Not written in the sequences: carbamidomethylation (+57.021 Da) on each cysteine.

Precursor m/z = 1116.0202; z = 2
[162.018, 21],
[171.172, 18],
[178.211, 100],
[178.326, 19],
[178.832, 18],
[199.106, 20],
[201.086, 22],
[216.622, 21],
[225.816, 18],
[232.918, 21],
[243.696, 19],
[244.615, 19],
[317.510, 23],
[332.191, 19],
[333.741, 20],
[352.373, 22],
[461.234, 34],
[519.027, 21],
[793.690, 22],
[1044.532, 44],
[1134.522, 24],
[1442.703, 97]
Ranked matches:
  GVAESTDEPETAAEAAAAVEAGGK (low)
What each peak is:
y4: 332.19
y5: 461.23
y12: 1044.53
y16: 1442.70

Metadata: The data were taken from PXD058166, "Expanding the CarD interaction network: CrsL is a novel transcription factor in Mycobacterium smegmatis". Biological source: Mycolicibacterium smegmatis. Sample conditions: material: cells; genotype: CarD-FLAG; treatment: anhydrotetracycline induction; dose: 1 ng/mL anhydrotetracycline; time: stationary phase (24 h); medium: Middlebrook 7H9 with 0.2% glycerol and 0.05% Tween 80; extract: anti-FLAG immunoprecipitation eluate. The enzyme used for digestion was trypsin. Recorded with HCD fragmentation (instrument: Orbitrap Fusion Lumos).